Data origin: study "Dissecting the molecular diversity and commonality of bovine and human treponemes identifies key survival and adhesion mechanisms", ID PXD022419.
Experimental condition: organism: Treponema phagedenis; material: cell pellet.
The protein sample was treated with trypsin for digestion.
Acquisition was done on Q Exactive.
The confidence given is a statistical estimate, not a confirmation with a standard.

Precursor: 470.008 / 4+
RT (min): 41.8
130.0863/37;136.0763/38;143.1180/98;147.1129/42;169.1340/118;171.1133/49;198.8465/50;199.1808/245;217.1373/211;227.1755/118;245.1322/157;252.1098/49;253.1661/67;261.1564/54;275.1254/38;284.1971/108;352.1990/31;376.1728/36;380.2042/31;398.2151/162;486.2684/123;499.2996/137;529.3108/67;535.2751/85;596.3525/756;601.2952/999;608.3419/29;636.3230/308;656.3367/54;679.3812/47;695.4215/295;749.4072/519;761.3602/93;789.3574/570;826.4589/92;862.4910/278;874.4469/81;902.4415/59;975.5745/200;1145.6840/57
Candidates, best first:
* IRTDDMGILIITHHNK - 99%
Mods: none
Elemental formula: C81H137N25O24S
Calculated mass: 1875.9989 Da
Share of listed intensity explained: 69%
Bond coverage: 12 of 15
Measured neutral mass: 1876.003 Da
Order not shown by the fragments: I1-D4
Peaks accounted for:
- b5, 601.2952
- b7, 789.3574
- y6, 749.4072
- y5, 636.3230
- y7, 862.4910
- internal IL-CO, 199.1808
- y8, 975.5745
- y3, 398.2151
- b4, 486.2684
- internal IL, 227.1755
- internal GIL, 284.1971
- internal GI-CO, 143.1180
- a7, 761.3602
- y4, 535.2751
- a8, 874.4469
- b2-NH3, 253.1661
- b8, 902.4415
- y10, 1145.6840
- y2, 261.1564
- internal GI, 171.1133
- internal HN, 252.1098
- y1, 147.1129
- internal HH, 275.1254
- y1-NH3, 130.0863
- internal THH, 376.1728
- y3-H2O, 380.2042
- internal ITH, 352.1990
Probably co-isolated: IMVPPNIR, 2+, precursor 470.28. Ions: b2 245.1322, y4 499.2996, y5 596.3525, y6 695.4215, y7 826.4589